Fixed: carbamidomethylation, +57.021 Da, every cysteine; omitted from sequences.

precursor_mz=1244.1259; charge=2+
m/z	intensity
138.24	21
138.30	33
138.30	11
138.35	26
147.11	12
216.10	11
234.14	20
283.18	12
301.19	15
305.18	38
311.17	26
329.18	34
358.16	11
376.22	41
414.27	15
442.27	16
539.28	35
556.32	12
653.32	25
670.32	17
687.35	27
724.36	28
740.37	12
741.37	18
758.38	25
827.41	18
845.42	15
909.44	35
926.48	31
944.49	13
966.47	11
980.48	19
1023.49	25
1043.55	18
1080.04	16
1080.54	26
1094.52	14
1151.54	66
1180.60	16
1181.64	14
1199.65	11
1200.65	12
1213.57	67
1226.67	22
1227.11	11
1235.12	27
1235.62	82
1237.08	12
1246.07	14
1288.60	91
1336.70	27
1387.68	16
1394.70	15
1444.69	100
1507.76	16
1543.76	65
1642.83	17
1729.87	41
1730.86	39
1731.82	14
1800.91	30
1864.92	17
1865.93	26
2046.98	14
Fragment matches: 147.11 y1 +K, 234.14 y2 +S, 305.18 y3 +A, 376.22 y4 +A, 539.28 y5 +Y, 653.32 y6 +N, 724.36 y7 +A, 909.44 y9 +GQ, 980.48 y10 +A, 1094.52 y11 +N, 1151.54 y12 +G, 1288.60 y13 +H, 1387.68 y14 +V, 1444.69 y15 +G, 1543.76 y16 +V, 1642.83 y17 +V, 1729.87 y18 +S, 1800.91 y19 +A, 966.47 y20²⁺ +M, 1023.49 y21²⁺ +N, 1080.04 y22²⁺ +I, 216.10 b3 +AGS, 329.18 b4 +I, 442.27 b5 +I, 687.35 b7 +NM, 758.38 b8 +A, 845.42 b9 +S, 944.49 b10 +V, 1043.55 b11 +V, 1199.65 b13 +GV, 1336.70 b14 +H, 1507.76 b16 +GN, 311.17 b4-H2O, 670.32 b7-NH3, 740.37 b8-H2O, 741.37 b8-NH3, 827.41 b9-H2O, 926.48 b10-H2O, 1181.64 b13-H2O, 301.19 a4, 414.27 a5, 1235.12 prec-H2O²⁺, 1080.54 y22²⁺ M+1, 1200.65 b13 M+1
Candidate peptides:
#1 AGSIINMASVVGVHGNAGQANYAASK - 99%
PTMs: none | Calculated mass: 2486.2336 Da | Bond coverage: 22 of 25 | Measured neutral mass: 2486.237 Da | Order taken from the database: A1-S3, G18-Q19

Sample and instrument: Digestion: trypsin. Setup: Orbitrap Exploris 480, HCD.